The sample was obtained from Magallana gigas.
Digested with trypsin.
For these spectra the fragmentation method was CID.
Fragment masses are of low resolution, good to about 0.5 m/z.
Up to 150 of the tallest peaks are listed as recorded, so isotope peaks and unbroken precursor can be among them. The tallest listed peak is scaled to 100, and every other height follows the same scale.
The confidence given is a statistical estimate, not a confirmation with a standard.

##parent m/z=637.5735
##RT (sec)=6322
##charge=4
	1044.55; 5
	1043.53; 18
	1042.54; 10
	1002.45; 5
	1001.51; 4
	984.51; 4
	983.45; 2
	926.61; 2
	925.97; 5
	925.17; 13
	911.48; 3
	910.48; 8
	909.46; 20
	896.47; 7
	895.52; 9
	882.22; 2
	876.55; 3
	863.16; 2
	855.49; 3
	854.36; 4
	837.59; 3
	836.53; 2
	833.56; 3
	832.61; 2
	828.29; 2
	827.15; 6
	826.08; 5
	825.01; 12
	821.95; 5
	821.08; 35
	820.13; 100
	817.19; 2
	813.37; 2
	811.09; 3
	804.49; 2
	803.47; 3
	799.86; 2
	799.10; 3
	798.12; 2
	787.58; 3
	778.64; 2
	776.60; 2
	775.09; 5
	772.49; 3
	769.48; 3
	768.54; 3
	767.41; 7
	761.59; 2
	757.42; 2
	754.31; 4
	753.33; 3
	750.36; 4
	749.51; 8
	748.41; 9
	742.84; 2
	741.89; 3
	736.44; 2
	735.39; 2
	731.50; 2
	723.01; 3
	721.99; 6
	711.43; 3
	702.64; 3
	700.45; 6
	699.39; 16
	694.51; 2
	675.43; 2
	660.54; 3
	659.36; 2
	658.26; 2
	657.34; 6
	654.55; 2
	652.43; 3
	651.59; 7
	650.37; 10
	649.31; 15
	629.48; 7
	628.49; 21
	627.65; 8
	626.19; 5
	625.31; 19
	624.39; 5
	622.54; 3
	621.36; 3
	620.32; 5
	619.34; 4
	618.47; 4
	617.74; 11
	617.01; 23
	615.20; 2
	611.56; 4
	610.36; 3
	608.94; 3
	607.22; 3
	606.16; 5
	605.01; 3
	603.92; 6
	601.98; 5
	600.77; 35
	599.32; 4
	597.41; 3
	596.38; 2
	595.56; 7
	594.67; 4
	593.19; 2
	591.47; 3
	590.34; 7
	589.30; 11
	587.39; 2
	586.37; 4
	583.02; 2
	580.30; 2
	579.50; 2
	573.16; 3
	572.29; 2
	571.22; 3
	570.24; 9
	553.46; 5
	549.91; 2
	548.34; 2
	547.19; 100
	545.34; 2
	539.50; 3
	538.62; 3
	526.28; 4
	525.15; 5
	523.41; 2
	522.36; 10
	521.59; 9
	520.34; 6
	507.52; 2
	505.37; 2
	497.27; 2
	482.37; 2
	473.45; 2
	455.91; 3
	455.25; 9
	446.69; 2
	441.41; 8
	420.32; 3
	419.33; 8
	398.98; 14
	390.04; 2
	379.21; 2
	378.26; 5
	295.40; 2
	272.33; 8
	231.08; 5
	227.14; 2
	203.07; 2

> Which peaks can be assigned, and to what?
m/z 820.13: y13(2+)
m/z 547.19: y13(3+)
m/z 925.17: y15(2+) +PL
m/z 617.01: y15(3+)
m/z 570.24: b5
m/z 699.39: b6 +E
m/z 398.98: b7(2+) +P
m/z 909.46: b8 +L
m/z 455.25: b8(2+)
m/z 617.74: b11(2+) +PVE
m/z 895.52: b16(2+)
m/z 748.41: b19(3+) +WEH
m/z 571.22: b5 isotope
m/z 700.45: b6 isotope
m/z 910.48: b8 isotope

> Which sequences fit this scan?
NREGIEPLPVEDVNKVWEHMR
Reliability: 99%

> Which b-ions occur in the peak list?
b5, b6, b7, b8, b11, b16 and b19.